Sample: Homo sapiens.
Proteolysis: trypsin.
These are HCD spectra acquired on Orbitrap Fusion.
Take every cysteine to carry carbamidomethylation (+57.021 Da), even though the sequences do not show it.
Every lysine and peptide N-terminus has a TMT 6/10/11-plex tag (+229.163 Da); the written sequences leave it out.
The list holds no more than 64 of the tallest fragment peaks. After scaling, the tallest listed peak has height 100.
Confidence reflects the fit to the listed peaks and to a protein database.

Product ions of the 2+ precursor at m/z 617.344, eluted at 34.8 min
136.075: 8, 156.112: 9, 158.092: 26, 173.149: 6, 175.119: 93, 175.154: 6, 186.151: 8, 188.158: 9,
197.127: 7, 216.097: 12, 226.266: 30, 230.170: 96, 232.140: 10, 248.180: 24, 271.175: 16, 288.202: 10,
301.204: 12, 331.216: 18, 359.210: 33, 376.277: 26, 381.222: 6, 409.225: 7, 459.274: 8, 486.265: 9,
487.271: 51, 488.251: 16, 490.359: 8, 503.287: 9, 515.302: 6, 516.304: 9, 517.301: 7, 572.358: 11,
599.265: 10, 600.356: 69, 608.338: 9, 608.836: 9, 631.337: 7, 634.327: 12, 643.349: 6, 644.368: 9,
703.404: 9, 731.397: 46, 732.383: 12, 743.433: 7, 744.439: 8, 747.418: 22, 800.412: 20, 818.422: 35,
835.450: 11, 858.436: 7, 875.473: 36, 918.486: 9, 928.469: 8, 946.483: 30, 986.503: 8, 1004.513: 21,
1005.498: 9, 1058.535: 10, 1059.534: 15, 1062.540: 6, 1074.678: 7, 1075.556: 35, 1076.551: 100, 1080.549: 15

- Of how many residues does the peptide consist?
  It contains 8 residues.

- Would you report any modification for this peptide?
  No, there is none to report.

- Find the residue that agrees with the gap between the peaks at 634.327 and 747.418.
  The match is leucine or isoleucine (L/I): gap 113.091, residue mass 113.084.

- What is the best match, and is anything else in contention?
  EQLMSQIR, 99%

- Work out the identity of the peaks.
  tag ion 230.170, y(1) 175.119, b(3) 600.356, b(2) 487.271, b(4) 731.397, y(7) 875.473, b(5) 818.422, b(1) 359.210, b(6) 946.483, y(1)-NH3 158.092, y(6) 747.418, b(5)-H2O 800.412, a(1) 331.216, y(2)-NH3 271.175, y(5) 634.327, internal SQ 216.097, a(3) 572.358, y(2) 288.202, y(4) 503.287, prec-NH3++ 608.836, prec-H2O++ 608.338, y(4)-NH3 486.265, a(6) 918.486, b(6)-H2O 928.469, a(2) 459.274, y(7)-NH3 858.436

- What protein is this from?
  Torsin-3A (TOR3A, Q9H497), residues 214 to 221.

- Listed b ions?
  b1, b2, b3, b4, b5 and b6.

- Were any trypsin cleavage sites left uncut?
  No.